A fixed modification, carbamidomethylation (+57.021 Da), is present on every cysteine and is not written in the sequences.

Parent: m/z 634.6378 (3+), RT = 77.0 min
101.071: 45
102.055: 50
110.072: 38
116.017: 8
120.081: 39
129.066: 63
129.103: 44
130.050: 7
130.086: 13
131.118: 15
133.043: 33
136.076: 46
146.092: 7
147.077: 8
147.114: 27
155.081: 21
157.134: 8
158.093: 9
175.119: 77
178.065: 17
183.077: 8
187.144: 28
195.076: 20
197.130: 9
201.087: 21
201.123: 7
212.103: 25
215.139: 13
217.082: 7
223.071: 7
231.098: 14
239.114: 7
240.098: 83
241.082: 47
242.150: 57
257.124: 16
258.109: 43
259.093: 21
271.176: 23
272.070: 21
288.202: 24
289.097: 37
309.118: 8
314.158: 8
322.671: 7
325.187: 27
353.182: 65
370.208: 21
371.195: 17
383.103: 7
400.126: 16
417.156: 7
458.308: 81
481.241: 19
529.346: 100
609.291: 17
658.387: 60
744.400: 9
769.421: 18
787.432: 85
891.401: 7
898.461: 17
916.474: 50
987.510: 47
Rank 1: EQLQQCQAEEEAGLLR (confidence 99%)
Modifications: only the fixed ones; Molecular formula: C77H128N24O30S; Monoisotopic mass: 1900.8949 Da; Precursor error: -1.7 ppm; Bonds covered: 10 of 15; From protein: Serine/threonine-protein kinase TAO2 (TAOK2, Q9UL54); Order not fixed by the main ion series: E1-Q2, Q4-Q7, G13-L14
Annotated peaks: 529.346 (y5+), 787.432 (y7+), 240.098 (b2-H2O+), 458.308 (y4+), 175.119 (y1+), 353.182 (b3-H2O+), 129.066 (internal-AG), 658.387 (y6+), 242.150 (internal-QL), 102.055 (a1+), 916.474 (y8+), 987.510 (y9+), 241.082 (b2-NH3+), 101.071 (imm(Q)), 258.109 (b2+), 289.097 (internal-QC), 133.043 (imm(C(cam))), 288.202 (y2+), 271.176 (y2-NH3+), 201.087 (internal-AE), 259.093 (internal-EE), 370.208 (internal-QLQ), 481.241 (b4-H2O+), 769.421 (y7-H2O+), 898.461 (y8-H2O+), 371.195 (b3+), 257.124 (internal-QQ), 231.098 (internal-EE-CO), 158.093 (y1-NH3+), 183.077 (internal-AE-H2O), 417.156 (internal-QQC)

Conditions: The sample analysed here came from Homo sapiens. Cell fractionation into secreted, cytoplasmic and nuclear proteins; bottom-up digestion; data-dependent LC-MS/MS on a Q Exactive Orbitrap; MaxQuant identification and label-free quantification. The sample: strain: primary human umbilical vein endothelial cells (HUVEC); material: cells; extract: nuclear protein fraction; treatment: untreated control; method: Q Exactive, data-dependent label-free. The digesting enzyme was trypsin. MS/MS fragmentation: HCD.